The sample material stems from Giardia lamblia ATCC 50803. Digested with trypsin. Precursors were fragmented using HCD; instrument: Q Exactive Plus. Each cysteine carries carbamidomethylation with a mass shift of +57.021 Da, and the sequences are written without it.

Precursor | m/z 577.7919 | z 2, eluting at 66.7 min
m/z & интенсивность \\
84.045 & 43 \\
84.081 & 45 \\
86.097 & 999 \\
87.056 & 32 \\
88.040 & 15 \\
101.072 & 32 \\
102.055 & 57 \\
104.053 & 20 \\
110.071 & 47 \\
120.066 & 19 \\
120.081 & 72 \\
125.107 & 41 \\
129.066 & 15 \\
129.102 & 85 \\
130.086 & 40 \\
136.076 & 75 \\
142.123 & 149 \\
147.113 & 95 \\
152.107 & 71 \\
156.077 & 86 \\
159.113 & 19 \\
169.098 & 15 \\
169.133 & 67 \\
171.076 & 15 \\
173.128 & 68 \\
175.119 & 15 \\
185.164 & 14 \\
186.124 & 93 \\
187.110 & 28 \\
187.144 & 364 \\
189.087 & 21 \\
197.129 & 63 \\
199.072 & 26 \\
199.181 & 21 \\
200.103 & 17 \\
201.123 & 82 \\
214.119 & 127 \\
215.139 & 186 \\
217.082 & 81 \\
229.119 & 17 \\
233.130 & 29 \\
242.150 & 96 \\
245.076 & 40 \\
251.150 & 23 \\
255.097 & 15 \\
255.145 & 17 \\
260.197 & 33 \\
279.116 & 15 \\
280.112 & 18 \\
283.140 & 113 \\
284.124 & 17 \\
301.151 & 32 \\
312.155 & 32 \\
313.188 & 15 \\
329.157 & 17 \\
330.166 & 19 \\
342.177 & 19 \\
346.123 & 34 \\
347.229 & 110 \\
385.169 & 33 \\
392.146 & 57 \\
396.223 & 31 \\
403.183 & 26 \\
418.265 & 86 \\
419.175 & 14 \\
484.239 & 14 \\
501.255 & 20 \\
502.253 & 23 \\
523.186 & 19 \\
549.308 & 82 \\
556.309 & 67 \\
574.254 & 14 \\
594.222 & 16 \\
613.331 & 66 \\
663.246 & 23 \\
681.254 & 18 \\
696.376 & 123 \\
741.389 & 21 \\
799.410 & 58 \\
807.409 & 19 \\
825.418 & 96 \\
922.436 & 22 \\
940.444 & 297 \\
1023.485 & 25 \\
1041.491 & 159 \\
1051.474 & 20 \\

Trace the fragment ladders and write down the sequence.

Precursor: m/z 577.7919; charge: 2+; neutral mass: 1153.569 Da.

y series, read from the C-terminus, starting from water plus a proton (19.018):
y1 147.113: +128.095 = K
y2 260.197: +113.084 = L/I
y3 347.229: +87.032 = S
y4 418.265: +71.036 = A
y5 549.308: +131.043 = M
y6 696.376: +147.068 = F
y7 825.418: +129.042 = E
y8 940.444: +115.026 = D
y9 1041.491: +101.047 = T
From the last y ion up to MH+: 113.09 = L/I

From the N-terminus, the b series, with one proton (1.007) as its origin:
b2 215.139: +214.132 = maybe L/I + T; order not shown
b3 330.166: +115.027 = D

Record: peptide LTDEFMASIK, matched; mass 1153.569 Da, calculated. Telling L from I takes more than these masses.

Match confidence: almost certain
Interpreted peaks:
84.05: imm(E-H2O)
84.08: imm(K-NH3)
86.10: imm(L/I)
88.04: imm(D)
102.06: imm(E)
104.05: imm(M)
120.08: imm(F)
129.10: y1-H2O
130.09: y1-NH3
147.11: y1
173.13: internal-SI-CO
187.14: a2
189.09: internal-TD-CO
197.13: b2-H2O
199.07: internal-TD-H2O
201.12: internal-SI
215.14: b2
217.08: internal-TD
245.08: internal-DE
260.20: y2
279.12: internal-FM
312.16: b3-H2O
330.17: b3
346.12: internal-TDE
347.23: y3
392.15: internal-DEF
418.27: y4
523.19: internal-DEFM
549.31: y5
696.38: y6
807.41: y7-H2O
825.42: y7
922.44: y8-H2O
940.44: y8
1023.49: y9-H2O
1041.49: y9